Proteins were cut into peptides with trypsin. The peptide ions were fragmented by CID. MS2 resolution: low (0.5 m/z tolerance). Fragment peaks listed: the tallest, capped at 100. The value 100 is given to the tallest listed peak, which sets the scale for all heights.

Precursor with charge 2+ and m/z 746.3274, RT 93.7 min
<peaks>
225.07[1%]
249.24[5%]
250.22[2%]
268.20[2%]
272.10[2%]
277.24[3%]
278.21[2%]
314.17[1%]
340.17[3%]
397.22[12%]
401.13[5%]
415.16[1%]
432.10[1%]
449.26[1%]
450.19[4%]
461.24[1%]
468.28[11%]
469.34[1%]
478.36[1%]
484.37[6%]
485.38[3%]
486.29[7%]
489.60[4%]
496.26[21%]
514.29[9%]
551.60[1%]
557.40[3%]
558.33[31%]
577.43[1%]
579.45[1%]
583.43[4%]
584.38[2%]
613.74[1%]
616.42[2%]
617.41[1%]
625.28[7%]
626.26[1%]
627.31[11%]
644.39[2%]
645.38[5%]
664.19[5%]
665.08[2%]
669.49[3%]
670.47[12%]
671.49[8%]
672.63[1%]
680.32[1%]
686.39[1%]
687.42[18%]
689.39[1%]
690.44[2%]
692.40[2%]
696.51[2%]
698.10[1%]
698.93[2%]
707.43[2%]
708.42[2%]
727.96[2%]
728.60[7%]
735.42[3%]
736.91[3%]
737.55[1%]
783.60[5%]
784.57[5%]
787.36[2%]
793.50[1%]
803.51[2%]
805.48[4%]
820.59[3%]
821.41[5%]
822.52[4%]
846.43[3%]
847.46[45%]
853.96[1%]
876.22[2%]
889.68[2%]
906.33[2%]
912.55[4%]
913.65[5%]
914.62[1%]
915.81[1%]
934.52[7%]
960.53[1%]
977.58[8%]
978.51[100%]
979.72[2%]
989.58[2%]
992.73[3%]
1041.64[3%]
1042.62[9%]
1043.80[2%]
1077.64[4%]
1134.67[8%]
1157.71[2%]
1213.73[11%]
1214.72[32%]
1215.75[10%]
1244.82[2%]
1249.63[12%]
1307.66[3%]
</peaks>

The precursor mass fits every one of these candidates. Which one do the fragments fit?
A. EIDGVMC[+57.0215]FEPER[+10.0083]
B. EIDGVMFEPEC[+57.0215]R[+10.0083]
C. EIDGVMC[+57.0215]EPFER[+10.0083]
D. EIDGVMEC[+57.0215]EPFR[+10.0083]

Option C: EIDGVMC[+57.0215]EPFER[+10.0083]. Match counts for b and y ions: 14 for A, 11 for B, 17 for C and 13 for D.

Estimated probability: 99%
Marked peaks: 558.33: y4, 687.42: y5, 847.46: y6, 978.51: y7, 1077.64: y8, 1134.67: y9, 1249.63: y10, 514.29: b5, 645.38: b6, 805.48: b7, 934.52: b8, 1307.66: b11, 669.49: y5-18, 670.47: y5-17, 340.17: b3-18, 397.22: b4-18, 496.26: b5-18, 627.31: b6-18, 486.29: a5